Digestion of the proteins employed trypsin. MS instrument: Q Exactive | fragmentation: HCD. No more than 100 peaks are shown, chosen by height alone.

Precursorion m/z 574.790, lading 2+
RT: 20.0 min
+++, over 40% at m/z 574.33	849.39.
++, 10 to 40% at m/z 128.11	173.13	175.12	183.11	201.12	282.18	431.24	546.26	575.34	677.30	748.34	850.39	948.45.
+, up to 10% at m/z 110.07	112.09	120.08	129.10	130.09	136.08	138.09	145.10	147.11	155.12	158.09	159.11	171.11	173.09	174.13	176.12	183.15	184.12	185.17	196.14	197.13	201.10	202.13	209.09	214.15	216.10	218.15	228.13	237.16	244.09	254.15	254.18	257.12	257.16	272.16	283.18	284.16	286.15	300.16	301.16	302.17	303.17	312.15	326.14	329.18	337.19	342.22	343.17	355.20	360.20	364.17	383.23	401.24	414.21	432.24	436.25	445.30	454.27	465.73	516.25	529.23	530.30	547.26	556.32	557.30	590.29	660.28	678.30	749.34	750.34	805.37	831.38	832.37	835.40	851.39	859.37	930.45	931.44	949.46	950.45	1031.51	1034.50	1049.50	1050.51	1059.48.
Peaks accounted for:
y1 +R 175.12
y3 +GQ 360.20
y4 +A 431.24
y5 +D 546.26
y6 +M 677.30
y7 +A 748.34
y8 +T 849.39
y9 +V 948.45
y10 +T 1049.50
b2 +VT 201.12
b4 +VT 401.24
y1-NH3 158.09
y2-NH3 286.15
y3-NH3 343.17
y4-NH3 414.21
y5-NH3 529.23
y6-NH3 660.28
y8-H2O 831.38
y9-H2O 930.45
y9-H2O²⁺ 465.73
y10-H2O²⁺ 516.25
b2-H2O 183.11
b3-H2O 282.18
b4-H2O 383.23
b5-H2O 454.27
a2 173.13
internal-TA-CO 145.10
internal-TA 173.09
internal-DAG 244.09
internal-VTA-H2O 254.15
internal-AGQ 257.12
internal-VTA 272.16
internal-TVT-H2O 284.16
internal-TVT 302.17
imm(R-NH3) 112.09
a2 13C 174.13
y1 13C 176.12
b2-H2O 13C 184.12
b2 13C 202.13
b3-H2O 13C 283.18
internal-TVT 13C 303.17
y4 13C 432.24
y5 13C 547.26
y6 13C 678.30
y7 13C 749.34
y7 13C2 750.34
y8 13C 850.39
y8 13C2 851.39
y9-H2O 13C 931.44
y9 13C 949.46
y10 13C 1050.51
First choice: VTVTAMDAGQR
Chance of being right: 99%
Modifications: none
Monoisotopic mass: 1147.5656 Da
Share of listed intensity explained: 64%
Backbone bonds with an ion: 9 of 10
Order taken from the database: G9-Q10